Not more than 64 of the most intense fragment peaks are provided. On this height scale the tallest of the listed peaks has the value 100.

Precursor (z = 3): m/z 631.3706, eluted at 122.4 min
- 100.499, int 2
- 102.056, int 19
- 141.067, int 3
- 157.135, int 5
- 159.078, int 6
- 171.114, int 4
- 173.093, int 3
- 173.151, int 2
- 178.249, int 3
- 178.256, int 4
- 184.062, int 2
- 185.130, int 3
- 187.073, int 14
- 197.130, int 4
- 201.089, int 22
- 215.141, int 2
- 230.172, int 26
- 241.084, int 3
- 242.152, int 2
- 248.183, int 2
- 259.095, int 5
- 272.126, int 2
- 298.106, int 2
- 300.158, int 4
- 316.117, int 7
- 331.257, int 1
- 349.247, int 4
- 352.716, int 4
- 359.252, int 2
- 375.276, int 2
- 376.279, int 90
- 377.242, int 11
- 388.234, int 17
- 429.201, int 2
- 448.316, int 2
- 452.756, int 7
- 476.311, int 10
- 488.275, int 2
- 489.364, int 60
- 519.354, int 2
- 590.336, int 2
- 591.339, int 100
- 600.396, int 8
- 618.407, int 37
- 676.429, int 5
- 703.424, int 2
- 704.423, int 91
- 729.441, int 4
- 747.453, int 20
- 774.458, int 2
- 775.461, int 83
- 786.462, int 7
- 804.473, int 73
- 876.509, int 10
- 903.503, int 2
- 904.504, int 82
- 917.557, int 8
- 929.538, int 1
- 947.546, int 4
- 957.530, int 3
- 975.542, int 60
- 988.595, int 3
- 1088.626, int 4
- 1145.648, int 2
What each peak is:
  376.279 y1
  489.364 y2
  618.407 y3
  747.453 y4
  804.473 y5
  917.557 y6
  988.595 y7
  377.242 b1
  476.311 b2
  591.339 b3
  704.423 b4
  775.461 b5
  904.504 b6
  975.542 b7
  1088.626 b8
  1145.648 b9
  359.252 y1-17
  600.396 y3-18
  729.441 y4-18
  786.462 y5-18
  957.530 b7-18
  349.247 a1
  448.316 a2
  676.429 a4
  876.509 a6
  947.546 a7
  157.135 internal-IA-28
  159.078 internal-GE-28
  171.114 internal-LG
  173.093 internal-AE-28
  185.130 internal-IA
  187.073 internal-GE
  201.089 internal-AE
  241.084 internal-EE-18
  242.152 internal-ALG
  259.095 internal-EE
  272.126 internal-AEA
  298.106 internal-GEE-18
  300.158 internal-DIA
  316.117 internal-GEE
  429.201 internal-DIAE
  102.056 immonium E
  230.172 intact tag
Suggested sequence: (+229.16)-FVDIAEALGEEIK(+229.16)
Reliability: very strong, 99%
PTMs: a TMT 6/10/11-plex tag on the N-terminus and a TMT 6/10/11-plex tag on K13 | Theoretical neutral mass: 1891.0708 Da | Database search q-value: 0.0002 | From protein: Iron-containing alcohol dehydrogenase (Dhaf_0514, B8FUT5) | Residues: 304-316 | Protein's organism: Desulfitobacterium hafniense | Precursor neutral mass: 1891.090 Da

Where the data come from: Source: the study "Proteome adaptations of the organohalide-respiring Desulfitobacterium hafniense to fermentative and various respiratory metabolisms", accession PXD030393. The sample comes from Desulfitobacterium hafniense DCB-2. Recorded for this sample: strain: DCB-2; material: cells; extract: OFF-Gel peptide fraction; fraction: 01. Proteolysis was carried out with trypsin. How were the spectra acquired? On Orbitrap Fusion Lumos, using HCD.